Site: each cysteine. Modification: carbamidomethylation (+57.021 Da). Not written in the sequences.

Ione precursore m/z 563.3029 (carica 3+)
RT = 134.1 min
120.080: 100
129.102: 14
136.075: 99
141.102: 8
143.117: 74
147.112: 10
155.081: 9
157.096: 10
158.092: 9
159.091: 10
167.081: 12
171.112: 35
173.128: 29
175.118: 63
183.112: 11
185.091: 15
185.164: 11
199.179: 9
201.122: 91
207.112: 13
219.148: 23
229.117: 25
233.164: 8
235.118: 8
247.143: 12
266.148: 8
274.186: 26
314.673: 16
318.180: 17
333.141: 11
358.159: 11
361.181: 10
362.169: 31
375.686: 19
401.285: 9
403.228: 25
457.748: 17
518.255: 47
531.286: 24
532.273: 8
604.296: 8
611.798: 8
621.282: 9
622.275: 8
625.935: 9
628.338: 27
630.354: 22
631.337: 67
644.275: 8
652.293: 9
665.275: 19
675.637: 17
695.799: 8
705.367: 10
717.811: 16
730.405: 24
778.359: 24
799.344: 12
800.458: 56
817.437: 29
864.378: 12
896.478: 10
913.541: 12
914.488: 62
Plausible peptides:
1. AVFVDLEPSVIDEVR - high
Modifications: none; Intensity explained: 57%; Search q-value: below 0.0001; Stretches of unproven order: A1-V2, V4-D5, L6-E7
What each peak is: imm(F) at 120.080, a2 at 143.117, internal-PS-28 at 157.096, y1-17 at 158.092, internal-PS-18 at 167.081, b2 at 171.112, y1 at 175.118, internal-PS at 185.091, internal-DL-28 at 201.122, internal-VF-28 at 219.148, internal-DL at 229.117, internal-VF at 247.143, y2 at 274.186, b3 at 318.180, internal-DLE at 358.159, internal-FVD at 362.169, y3 at 403.228, y8^2 at 457.748, y4 at 518.255, b5 at 532.273, y5 at 631.337, y6 at 730.405, y7 at 817.437, y8-18 at 896.478, y8 at 914.488

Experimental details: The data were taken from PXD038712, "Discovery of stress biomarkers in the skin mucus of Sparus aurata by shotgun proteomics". The sample was obtained from Sparus aurata. Sample details: material: skin mucus; treatment: hypoxia. Protease used: trypsin. The spectra were recorded on Q Exactive.